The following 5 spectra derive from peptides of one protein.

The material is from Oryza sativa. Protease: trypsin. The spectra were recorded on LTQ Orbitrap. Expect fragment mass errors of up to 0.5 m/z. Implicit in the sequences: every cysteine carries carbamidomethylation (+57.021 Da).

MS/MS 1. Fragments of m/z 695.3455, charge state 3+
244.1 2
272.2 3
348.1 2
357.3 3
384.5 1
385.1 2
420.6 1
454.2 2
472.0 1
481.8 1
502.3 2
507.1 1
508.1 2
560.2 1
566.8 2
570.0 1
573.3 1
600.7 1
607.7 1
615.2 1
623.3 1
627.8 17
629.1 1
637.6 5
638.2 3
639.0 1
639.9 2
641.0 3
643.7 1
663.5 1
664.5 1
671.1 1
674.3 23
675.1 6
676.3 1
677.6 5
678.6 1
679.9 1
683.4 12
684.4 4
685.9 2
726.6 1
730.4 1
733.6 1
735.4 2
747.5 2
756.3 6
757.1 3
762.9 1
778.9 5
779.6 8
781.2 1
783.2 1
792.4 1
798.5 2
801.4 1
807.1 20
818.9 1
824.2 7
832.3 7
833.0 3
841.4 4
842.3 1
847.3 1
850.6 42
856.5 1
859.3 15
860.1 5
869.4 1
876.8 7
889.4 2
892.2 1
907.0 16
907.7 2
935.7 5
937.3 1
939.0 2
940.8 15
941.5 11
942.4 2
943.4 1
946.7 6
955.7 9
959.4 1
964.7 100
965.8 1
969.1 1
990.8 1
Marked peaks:
272.2	b3
385.1	b4
502.3	y4
756.3	y12²⁺
807.1	y13²⁺
850.6	y14²⁺
859.3	y7
907.0	y15²⁺
955.7	y16-H2O²⁺
964.7	y16²⁺
Possible identities:
#1 GVDLSTYETMKDELQNIK - 0.99

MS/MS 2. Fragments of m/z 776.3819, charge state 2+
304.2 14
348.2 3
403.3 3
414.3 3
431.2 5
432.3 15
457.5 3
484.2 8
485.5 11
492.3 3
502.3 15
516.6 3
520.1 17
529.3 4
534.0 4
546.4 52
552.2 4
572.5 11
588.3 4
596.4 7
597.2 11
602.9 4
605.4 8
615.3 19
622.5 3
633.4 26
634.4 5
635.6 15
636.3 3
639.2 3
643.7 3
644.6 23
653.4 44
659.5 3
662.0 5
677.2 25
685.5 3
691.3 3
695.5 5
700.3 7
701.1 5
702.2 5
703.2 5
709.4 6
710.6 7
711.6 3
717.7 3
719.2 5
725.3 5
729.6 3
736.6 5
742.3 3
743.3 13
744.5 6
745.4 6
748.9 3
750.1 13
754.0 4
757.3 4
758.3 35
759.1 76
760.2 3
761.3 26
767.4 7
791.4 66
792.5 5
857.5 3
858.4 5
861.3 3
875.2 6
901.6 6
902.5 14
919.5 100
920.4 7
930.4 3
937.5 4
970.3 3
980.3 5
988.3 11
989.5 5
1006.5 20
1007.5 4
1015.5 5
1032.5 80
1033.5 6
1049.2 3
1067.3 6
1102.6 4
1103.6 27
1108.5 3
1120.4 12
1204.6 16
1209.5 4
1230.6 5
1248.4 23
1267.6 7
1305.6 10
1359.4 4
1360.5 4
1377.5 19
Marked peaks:
304.2	y2
348.2	b3
431.2	b4-H2O
432.3	y3
492.3	a5
502.3	b5-H2O
520.1	b5
529.3	y4-NH3
546.4	y4
605.4	a6
615.3	b6-H2O
633.4	b6
634.4	b6+i
644.6	y11-H2O²⁺
653.4	y11²⁺
677.2	y5
743.3	b7-H2O
761.3	b7
791.4	y6
792.5	y6+i
857.5	b8-H2O
858.4	b8-NH3
902.5	y7-NH3
919.5	y7
920.4	y7+i
1006.5	b9
1007.5	b9+i
1015.5	y8-NH3
1032.5	y8
1033.5	y8+i
1102.6	b10-H2O
1103.6	y9
1120.4	b10
1204.6	y10
1230.6	b11-H2O
1248.4	b11
1305.6	y11
1377.5	b12
Possible identities:
#1 VFTTAIQNMNQER - 0.99

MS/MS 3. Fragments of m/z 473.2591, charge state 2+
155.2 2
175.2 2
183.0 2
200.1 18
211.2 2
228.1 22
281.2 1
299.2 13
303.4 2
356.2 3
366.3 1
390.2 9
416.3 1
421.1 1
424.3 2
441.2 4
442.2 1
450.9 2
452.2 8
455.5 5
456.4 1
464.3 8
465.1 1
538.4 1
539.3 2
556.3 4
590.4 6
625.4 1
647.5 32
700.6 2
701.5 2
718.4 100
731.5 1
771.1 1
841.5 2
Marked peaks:
200.1	a2
228.1	b2
299.2	b3
303.4	y2
356.2	b4
390.2	y3
452.2	b5-NH3
464.3	parent-H2O²⁺
556.3	b6
590.4	y5
647.5	y6
701.5	y7-NH3
718.4	y7
Possible identities:
#1 NIAGLSSQR - 0.99

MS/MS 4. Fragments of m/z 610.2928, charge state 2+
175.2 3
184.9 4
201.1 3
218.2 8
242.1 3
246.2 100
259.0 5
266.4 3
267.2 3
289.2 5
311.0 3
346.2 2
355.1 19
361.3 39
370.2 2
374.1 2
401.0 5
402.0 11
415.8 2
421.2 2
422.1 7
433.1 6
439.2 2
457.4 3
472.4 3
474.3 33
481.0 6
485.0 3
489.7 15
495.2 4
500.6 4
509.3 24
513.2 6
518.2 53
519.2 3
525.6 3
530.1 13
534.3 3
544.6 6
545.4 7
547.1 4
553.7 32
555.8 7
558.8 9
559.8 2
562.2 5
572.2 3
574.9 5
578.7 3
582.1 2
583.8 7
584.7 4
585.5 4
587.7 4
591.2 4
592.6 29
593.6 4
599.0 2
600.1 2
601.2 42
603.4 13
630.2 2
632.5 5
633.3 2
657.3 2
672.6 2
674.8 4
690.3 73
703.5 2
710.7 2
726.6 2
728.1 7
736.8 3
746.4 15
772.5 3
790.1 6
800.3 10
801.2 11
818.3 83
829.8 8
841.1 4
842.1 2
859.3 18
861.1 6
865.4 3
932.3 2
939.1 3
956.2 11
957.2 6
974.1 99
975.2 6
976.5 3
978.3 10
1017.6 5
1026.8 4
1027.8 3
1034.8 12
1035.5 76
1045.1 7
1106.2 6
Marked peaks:
175.2	y1
242.1	b3
246.2	y2
361.3	y3
374.1	a4
402.0	b4
474.3	y4
489.7	y8²⁺
509.3	y9-H2O²⁺
513.2	b5-NH3
518.2	y9²⁺
530.1	b5
553.7	y10²⁺
601.2	parent-H2O²⁺
603.4	y5
690.3	y6
746.4	b7
800.3	y7-H2O
801.2	y7-NH3
818.3	y7
859.3	b8
978.3	y8
1035.5	y9
Possible identities:
#1 LAGCQSELDAR - 0.99

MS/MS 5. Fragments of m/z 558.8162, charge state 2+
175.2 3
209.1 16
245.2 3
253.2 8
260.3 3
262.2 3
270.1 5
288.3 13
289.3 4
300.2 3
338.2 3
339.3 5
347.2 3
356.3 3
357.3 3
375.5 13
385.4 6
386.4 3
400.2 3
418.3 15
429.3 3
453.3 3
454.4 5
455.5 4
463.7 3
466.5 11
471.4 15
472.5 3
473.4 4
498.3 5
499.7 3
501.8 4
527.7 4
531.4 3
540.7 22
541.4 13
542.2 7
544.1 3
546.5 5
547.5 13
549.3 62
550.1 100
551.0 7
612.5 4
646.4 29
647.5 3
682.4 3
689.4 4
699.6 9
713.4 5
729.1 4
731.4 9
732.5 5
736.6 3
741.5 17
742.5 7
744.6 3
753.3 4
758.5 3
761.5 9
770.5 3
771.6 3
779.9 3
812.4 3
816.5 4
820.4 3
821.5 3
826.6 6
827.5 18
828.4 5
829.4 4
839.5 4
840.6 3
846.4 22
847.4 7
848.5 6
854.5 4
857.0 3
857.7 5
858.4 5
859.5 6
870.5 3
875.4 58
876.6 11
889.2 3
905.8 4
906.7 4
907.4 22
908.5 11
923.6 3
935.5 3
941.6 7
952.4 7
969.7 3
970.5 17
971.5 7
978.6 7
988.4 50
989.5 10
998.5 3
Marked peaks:
260.3	y2
338.2	b3-H2O
339.3	b3-NH3
347.2	y3
356.3	b3
418.3	y4
453.3	b4-H2O
454.4	b4-NH3
471.4	b4
472.5	b4+i
547.5	y5
550.1	parent-H2O²⁺
646.4	y6
647.5	y6+i
682.4	b6-NH3
699.6	b6
761.5	y7
770.5	b7
839.5	b8-H2O
875.4	y8
876.6	y8+i
970.5	b9
971.5	b9+i
988.4	y9
989.5	y9+i
Possible identities:
#1 KLNDVEASLK - 0.99

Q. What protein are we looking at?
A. Uncharacterized protein (OsJ_08332, B9F2X6).